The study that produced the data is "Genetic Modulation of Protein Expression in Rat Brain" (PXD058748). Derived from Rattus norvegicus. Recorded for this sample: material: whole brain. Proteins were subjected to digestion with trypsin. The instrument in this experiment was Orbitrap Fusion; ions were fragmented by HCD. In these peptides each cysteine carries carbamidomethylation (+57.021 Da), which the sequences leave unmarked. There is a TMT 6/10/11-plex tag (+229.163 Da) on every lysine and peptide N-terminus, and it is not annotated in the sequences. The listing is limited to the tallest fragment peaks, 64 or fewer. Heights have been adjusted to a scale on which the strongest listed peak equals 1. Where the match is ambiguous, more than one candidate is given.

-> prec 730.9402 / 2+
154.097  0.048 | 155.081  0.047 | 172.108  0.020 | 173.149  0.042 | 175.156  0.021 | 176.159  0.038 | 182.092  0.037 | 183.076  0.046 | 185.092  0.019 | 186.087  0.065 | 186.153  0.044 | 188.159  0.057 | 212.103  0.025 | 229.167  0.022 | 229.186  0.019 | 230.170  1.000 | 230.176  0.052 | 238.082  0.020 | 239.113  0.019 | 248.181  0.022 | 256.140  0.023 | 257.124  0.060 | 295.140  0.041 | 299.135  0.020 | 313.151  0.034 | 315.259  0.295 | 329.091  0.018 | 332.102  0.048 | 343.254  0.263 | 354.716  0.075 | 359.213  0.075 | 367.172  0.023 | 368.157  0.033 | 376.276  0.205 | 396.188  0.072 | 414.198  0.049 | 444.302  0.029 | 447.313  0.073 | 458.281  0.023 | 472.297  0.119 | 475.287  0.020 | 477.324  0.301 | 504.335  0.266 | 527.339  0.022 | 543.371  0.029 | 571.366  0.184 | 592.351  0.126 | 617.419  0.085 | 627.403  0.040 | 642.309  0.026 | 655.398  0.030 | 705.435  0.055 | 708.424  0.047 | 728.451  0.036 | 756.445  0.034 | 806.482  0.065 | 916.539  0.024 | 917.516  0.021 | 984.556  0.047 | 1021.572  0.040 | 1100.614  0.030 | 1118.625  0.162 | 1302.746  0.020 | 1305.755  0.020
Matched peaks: 230.170: whole tag; 295.140: internal-PSQ-H2O; 313.151: internal-PSQ; 315.259: a1; 343.254: b1; 376.276: y1; 414.198: internal-PSQT; 477.324: y2; 527.339: b3; 592.351: y3; 627.403: a4; 642.309: internal-PSQTID; 655.398: b4; 705.435: y4; 728.451: a5; 756.445: b5; 806.482: y5; 917.516: y6-NH3; 984.556: b7; 1021.572: y7; 1100.614: y8-H2O; 1118.625: y8
Peptide: LPSQTIDTK
Estimated confidence: 99%
Mods: only the fixed ones; Molecular formula: C59[13C]8H115N13[15N]2O20; Precursor mass error: +0.4 ppm; Bond coverage: 8 of 8; Protein's organism: Rattus norvegicus; Precursor neutral mass: 1459.866 Da; Stretches of unproven order: none